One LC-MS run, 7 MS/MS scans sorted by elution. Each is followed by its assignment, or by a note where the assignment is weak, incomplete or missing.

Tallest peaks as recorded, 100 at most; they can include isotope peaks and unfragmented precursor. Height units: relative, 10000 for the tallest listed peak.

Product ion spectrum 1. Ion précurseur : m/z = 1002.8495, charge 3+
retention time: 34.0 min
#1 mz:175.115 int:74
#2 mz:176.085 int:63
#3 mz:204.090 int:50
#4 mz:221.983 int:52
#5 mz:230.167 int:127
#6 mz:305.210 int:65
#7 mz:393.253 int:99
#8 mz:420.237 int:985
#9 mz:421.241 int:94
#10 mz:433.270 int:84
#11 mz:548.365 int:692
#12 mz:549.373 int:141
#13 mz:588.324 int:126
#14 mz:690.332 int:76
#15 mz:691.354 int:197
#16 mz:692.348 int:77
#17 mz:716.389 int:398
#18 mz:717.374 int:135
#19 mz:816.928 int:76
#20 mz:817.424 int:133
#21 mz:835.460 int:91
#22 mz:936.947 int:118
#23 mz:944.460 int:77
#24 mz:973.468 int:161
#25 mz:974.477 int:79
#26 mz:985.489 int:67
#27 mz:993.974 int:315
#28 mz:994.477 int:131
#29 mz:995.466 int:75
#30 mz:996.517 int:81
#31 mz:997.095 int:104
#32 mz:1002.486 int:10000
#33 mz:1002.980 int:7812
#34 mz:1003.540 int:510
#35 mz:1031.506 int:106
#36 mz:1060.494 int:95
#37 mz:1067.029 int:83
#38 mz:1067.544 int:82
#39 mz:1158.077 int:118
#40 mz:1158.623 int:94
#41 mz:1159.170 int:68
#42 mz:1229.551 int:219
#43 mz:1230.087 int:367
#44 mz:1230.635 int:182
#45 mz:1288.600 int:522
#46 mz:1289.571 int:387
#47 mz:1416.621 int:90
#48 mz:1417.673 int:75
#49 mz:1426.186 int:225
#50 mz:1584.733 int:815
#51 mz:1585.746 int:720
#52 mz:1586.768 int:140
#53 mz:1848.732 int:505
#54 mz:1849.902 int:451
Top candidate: [TMTpro]-QEEPPPGPQRPDQSAAAAGPGDPK[TMTpro] with an M+1 precursor 25%; [TMTpro]-QEEPPPGPQRPDQ[Deamidated]SAAAAGPGDPK[TMTpro] 20%; [TMTpro]-AGPADSAPYPGGGGNGGSGGGPGGSK[TMTpro]RR 10%; [TMTpro]-QEEPPPGPQ[Deamidated]RPDQSAAAAGPGDPK[TMTpro] 10%
Peak identities under the best match:
- 305.210: intact tag
- 433.270: b1
- 548.365: y2
- 549.373: y2 iso1
- 691.354: b3
- 816.928: b12++
- 817.424: b12++ iso1
- 996.517: precursor-H2O+++
- 1158.077: y21++
- 1158.623: y10

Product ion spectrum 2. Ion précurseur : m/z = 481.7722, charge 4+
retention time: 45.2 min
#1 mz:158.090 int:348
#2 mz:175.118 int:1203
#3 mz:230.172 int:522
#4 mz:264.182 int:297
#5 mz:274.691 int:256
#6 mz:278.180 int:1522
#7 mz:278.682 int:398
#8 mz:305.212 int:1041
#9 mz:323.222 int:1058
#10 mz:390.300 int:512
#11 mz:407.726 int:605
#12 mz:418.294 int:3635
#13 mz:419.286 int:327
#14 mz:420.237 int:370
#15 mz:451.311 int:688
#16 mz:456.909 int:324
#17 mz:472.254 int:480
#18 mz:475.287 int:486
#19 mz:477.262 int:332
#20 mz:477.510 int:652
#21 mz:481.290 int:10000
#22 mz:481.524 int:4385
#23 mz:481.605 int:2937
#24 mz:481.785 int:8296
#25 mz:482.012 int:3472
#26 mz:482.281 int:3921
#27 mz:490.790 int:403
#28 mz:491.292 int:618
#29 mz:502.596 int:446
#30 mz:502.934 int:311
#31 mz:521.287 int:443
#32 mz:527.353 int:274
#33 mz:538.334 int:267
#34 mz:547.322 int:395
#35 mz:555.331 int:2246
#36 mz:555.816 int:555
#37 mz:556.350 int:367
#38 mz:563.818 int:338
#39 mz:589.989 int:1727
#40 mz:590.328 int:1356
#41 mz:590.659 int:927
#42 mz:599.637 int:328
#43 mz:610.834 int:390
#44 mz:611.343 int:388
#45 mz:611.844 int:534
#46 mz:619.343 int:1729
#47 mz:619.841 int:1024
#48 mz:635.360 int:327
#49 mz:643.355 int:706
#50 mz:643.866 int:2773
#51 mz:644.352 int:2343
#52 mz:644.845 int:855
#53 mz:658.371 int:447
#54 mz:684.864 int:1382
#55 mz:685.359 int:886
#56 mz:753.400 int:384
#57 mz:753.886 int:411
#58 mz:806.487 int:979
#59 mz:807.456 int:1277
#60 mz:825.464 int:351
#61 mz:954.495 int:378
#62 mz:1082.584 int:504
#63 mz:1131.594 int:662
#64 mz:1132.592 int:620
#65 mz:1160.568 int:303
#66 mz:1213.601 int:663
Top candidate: [TMTpro]-IHMQEMELK[TMTpro]R with an M+1 precursor 98%
Order not fixed by the main ion series: M6-K9
Peak identities:
- 158.090: y1-NH3
- 175.118: y1
- 278.180: b2++
- 278.682: b2++ iso1
- 305.212: intact tag
- 390.300: a1
- 407.726: b4++
- 418.294: b1
- 456.909: y8+++
- 472.254: b5++
- 477.262: precursor-NH3++++
- 477.510: precursor-NH3++++ iso1
- 481.524: precursor++++
- 490.790: y5++
- 491.292: y5++ iso1
- 502.596: y9+++
- 502.934: y9+++ iso1
- 527.353: a2
- 610.834: y7-NH3++
- 619.343: y7++
- 619.841: y7++ iso1
- 684.864: y8++
- 685.359: y8++ iso1
- 753.400: y9++

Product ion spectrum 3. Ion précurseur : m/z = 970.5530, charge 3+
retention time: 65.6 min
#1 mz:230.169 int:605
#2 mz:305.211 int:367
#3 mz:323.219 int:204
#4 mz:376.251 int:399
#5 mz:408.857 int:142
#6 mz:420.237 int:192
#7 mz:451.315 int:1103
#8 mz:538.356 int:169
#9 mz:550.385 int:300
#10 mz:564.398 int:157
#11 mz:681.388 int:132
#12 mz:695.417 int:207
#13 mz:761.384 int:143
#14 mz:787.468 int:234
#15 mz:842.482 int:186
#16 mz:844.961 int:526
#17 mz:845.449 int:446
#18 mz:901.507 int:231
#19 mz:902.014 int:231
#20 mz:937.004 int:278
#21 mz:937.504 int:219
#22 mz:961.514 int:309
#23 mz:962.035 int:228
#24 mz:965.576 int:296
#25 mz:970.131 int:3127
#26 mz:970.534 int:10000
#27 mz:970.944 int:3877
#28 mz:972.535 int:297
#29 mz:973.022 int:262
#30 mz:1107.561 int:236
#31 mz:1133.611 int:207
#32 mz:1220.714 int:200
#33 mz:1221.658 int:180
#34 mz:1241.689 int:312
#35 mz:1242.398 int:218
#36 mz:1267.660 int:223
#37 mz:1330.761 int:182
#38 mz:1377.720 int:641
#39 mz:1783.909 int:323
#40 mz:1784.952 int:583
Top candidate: [TMTpro]-SLTYK[TMTpro]ESGVDIAAGNMLVK[TMTpro] with an M+1 precursor 90%
Order not fixed by the main ion series: S1-E6, S7-V9, G14-L17
Peak identities:
- 305.211: intact tag
- 451.315: y1
- 550.385: y2
- 787.468: b9++
- 844.961: b10++
- 845.449: y14-H2O++
- 901.507: b11++
- 902.014: b11++ iso1
- 937.004: b12++
- 937.504: b12++ iso1
- 965.576: y6
- 972.535: b13++
- 1220.714: y9
- 1330.761: b6
- 1784.952: b11-NH3

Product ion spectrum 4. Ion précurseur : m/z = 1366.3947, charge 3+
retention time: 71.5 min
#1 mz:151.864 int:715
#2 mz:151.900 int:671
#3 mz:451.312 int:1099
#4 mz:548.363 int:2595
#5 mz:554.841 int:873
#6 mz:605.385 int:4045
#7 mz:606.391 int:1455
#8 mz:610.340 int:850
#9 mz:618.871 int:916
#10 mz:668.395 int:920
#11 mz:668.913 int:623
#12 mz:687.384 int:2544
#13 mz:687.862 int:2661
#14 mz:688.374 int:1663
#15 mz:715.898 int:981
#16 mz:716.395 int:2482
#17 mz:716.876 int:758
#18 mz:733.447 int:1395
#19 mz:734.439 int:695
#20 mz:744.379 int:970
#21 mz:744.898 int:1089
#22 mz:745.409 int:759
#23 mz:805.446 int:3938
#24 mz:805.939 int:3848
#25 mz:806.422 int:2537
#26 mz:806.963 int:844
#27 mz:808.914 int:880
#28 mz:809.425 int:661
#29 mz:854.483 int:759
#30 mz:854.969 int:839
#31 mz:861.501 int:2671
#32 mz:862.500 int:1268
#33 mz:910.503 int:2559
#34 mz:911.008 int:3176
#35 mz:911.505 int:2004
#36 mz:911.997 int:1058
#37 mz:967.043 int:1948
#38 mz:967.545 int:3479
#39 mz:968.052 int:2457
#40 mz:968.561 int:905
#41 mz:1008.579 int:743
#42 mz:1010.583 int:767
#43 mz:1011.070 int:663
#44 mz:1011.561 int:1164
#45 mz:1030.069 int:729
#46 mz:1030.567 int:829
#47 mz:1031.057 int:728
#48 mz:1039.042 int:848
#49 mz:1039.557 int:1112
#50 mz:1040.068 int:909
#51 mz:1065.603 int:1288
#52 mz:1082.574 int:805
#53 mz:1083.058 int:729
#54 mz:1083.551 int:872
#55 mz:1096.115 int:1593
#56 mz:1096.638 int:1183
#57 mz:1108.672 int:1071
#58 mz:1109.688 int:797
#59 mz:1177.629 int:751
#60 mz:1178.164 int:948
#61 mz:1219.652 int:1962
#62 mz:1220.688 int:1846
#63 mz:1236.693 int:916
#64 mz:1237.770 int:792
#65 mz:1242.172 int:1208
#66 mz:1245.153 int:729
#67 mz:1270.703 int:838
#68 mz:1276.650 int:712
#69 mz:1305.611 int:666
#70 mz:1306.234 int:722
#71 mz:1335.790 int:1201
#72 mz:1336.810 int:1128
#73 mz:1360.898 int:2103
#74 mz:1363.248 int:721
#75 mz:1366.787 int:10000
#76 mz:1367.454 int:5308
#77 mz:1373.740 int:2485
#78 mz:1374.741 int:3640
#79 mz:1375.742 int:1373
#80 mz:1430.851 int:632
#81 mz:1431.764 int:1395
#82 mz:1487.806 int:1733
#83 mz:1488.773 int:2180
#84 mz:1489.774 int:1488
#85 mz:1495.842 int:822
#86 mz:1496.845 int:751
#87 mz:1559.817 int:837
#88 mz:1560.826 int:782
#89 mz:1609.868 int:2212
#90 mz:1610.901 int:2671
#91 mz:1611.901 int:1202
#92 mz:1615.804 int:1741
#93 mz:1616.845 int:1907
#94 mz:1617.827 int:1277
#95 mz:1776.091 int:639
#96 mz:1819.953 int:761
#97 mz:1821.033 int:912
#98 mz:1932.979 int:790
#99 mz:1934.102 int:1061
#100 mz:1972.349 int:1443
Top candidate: none found

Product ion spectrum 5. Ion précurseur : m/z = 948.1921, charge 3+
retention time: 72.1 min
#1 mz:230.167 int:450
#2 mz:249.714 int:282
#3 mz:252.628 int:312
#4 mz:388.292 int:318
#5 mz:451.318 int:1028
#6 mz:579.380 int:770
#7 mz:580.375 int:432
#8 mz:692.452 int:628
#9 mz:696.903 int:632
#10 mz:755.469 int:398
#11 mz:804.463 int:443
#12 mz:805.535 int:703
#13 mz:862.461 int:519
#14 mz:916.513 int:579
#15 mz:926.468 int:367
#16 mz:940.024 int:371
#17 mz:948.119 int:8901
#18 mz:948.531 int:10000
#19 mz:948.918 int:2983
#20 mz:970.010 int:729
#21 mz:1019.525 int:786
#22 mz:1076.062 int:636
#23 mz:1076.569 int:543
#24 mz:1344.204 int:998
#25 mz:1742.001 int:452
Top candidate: [TMTpro]-DRFIQLLSDQSDQ[Deamidated]SVLIQK[TMTpro] 50%; [TMTpro]-DRFIQLLSDQ[Deamidated]SDQSVLIQK[TMTpro] 35%
Peak identities under the best match:
- 451.318: y1
- 579.380: y2
- 692.452: y3
- 696.903: b9++
- 805.535: y4
- 926.468: b13++
- 940.024: y14++
- 1019.525: b15++
- 1076.062: b16++
- 1076.569: b16++ iso1

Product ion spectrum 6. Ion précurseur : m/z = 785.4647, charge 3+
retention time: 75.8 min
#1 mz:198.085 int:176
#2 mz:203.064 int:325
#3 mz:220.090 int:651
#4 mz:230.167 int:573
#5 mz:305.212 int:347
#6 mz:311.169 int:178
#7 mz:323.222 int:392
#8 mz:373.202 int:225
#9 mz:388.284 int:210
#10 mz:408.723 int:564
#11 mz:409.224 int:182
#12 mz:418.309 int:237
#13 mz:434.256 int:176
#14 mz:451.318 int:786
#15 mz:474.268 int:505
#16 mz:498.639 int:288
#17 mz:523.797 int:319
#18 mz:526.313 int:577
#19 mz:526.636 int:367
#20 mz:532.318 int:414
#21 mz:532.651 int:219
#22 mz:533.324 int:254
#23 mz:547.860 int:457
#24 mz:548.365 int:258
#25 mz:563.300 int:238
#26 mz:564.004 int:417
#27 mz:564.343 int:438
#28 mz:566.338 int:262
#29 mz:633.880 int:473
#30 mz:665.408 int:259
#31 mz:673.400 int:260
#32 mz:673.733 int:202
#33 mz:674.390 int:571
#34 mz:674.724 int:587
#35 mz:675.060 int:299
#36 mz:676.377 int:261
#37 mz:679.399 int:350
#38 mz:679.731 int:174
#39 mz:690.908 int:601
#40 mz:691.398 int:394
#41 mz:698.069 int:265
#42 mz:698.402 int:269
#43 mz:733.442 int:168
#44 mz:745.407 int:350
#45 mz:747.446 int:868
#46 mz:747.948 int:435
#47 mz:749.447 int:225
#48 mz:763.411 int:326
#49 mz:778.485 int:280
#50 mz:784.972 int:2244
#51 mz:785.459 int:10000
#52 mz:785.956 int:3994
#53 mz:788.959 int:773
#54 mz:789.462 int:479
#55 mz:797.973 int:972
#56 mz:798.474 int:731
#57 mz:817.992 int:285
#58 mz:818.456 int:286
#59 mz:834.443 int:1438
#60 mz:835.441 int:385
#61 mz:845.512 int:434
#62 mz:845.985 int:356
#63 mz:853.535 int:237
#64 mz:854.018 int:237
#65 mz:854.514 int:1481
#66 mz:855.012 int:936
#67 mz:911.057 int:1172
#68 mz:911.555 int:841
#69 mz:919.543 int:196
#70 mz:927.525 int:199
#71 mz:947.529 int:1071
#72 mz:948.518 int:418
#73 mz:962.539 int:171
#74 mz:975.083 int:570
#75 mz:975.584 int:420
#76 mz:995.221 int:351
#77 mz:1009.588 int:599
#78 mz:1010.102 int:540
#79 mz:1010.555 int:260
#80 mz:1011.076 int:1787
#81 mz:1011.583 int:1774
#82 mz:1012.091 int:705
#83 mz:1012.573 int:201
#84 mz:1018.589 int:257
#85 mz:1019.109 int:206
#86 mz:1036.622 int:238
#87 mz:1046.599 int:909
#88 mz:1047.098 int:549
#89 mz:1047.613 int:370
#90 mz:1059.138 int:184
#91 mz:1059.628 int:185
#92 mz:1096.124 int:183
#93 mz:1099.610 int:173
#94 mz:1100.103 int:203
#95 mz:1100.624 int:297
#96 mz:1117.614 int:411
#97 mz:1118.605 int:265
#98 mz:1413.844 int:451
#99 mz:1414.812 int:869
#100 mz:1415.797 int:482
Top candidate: [TMTpro]-EEISALVAEQPK[TMTpro]K[TMTpro] 45%; [TMTpro]-EEIASLVAEQPK[TMTpro]K[TMTpro] 30%
Peak identities under the best match:
- 305.212: intact tag
- 434.256: b1
- 451.318: y1
- 563.300: b2
- 676.377: b3
- 745.407: b4-H2O
- 763.411: b4
- 834.443: b5
- 835.441: b5 iso1
- 919.543: a6
- 947.529: b6
- 1046.599: b7
- 1099.610: b8-H2O

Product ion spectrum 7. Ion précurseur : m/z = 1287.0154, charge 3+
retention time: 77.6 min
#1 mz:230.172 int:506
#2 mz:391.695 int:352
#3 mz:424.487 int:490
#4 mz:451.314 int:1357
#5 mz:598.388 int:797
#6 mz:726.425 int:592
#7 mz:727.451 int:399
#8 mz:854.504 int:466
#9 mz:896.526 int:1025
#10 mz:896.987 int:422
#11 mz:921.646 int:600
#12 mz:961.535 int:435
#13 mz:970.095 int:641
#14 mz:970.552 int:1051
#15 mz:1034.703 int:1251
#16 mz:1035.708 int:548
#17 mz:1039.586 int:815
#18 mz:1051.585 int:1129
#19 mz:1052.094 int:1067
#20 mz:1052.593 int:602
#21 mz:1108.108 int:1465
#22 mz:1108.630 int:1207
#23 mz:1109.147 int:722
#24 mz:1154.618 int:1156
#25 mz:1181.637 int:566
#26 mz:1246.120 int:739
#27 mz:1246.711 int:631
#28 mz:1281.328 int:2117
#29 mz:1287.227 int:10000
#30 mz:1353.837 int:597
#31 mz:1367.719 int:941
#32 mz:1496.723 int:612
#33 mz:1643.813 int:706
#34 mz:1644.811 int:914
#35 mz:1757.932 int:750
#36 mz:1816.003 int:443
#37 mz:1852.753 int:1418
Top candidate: [TMTpro]-ALK[TMTpro]LPSTGEGTQFYLFENVDNAQQFK[TMTpro] with an M+1 precursor 45%; [TMTpro]-ALK[TMTpro]LPSTGEGTQ[Deamidated]FYLFENVDNAQQFK[TMTpro] 30%; [TMTpro]-ALK[TMTpro]LPSTGEGTQFYLFEN[Deamidated]VDNAQQFK[TMTpro] 10%
Peak identities under the best match:
- 451.314: y1
- 598.388: y2
- 854.504: y4
- 896.526: b12++
- 921.646: b3
- 961.535: b13-NH3++
- 1034.703: b4
- 1035.708: b4 iso1
- 1039.586: y6
- 1051.585: b14++
- 1052.094: b14++ iso1
- 1052.593: b14++ iso2
- 1154.618: y7
- 1367.719: y9
- 1643.813: y11
- 1644.811: y11 iso1

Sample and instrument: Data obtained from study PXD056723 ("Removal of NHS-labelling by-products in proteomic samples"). Species in the dataset: Homo sapiens and Bos taurus. Conditions of this sample: strain: Expi293; material: cell line tryptic peptides; treatment: Tris quench. Proteins were proteolysed with trypsin. Fragmentation was carried out by HCD, with Orbitrap Ascend as the instrument.